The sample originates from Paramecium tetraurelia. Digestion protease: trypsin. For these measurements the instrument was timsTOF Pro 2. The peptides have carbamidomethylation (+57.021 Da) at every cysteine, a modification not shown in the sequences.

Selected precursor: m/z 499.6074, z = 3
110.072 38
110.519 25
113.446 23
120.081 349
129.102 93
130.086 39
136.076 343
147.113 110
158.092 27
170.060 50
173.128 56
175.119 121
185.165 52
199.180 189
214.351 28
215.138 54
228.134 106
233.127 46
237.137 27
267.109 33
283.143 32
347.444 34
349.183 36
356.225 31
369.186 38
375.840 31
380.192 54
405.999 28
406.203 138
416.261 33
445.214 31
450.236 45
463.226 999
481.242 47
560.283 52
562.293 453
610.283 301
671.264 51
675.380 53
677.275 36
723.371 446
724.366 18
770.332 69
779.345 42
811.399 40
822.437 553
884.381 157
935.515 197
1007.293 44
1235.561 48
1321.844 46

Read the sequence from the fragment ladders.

The precursor is at m/z 499.6074, its charge is 3+, and its neutral mass is 1495.800 Da.

Start at 19.018 (water plus a proton) and follow the y series from the C-terminus:
y1 175.119: +156.101 = R
y3 349.183: +174.064 = a gap consistent with S + S
y4 406.203: +57.020 = G
y5 463.226: +57.023 = G
y6 562.293: +99.067 = V
y7 675.380: +113.087 = L/I
Last y ion to MH+: 821.43 = a gap (residues unknown)

b series, N-terminal end first, starting from the mass of a proton (1.007):
b 481.242: +480.235 = a gap (residues unknown)
b 610.283: +129.041 = E
b 723.371: +113.088 = L/I
b 822.437: +99.066 = V
b 935.515: +113.078 = L/I

These singly charged ions give only part of the sequence: <480.235>ELVLVGG<174.064>R. Read L as L or I.

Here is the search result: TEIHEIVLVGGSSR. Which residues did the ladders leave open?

TEIH accounts for the 480.235 gap (calc. 480.233).
SS accounts for the 174.064 gap (calc. 174.064).
Peptide mass: 1495.799 Da (calculated).

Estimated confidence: 0.98
Peak identities: 175.119: y1 | 349.183: y3 | 406.203: y4 | 463.226: y5 | 562.293: y6 | 675.380: y7 | 481.242: b4 | 610.283: b5 | 723.371: b6 | 822.437: b7 | 935.515: b8 | 158.092: y1-NH3 | 445.214: y5-H2O | 267.109: internal-HE | 380.192: internal-EIH | 110.072: imm(H)